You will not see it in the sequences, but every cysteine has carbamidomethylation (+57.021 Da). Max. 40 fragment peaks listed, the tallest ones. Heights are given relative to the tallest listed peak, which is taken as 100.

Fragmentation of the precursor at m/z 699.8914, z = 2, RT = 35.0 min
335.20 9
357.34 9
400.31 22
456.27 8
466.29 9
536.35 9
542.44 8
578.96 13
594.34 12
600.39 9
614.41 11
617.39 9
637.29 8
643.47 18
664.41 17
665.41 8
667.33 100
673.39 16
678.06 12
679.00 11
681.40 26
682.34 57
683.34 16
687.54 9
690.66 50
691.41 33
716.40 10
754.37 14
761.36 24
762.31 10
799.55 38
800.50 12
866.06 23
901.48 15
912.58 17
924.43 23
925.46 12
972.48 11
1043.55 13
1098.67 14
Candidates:
#1 NGEWLGVTGKPLK: 0.99
Precursor error: +1.1 ppm
Intensity explained: 28%
Backbone bonds with an ion: 7 of 12
Protein match: Glucose-6-phosphate isomerase (CHLRE_03g175400v5, A8IE23)
Protein's organism: Chlamydomonas reinhardtii
Observed mass: 1397.768 Da
Order not fixed by the main ion series: N1-G2, G6-V7, G9-K10, P11-K13
Fragment annotation:
690.66: precursor-H2O²⁺
799.55: y8
400.31: y8²⁺
643.47: y6
912.58: y9
1098.67: y10
800.50: y8 isotope
614.41: y11²⁺
600.39: b5
357.34: y3
542.44: y5

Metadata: Taxonomy: Chlamydomonas reinhardtii. Experimental condition: run type: fraction series; material: whole cells; fraction: 50. Digest: trypsin. The experiment used CID for fragmentation. Expect fragment mass errors of up to 0.5 m/z.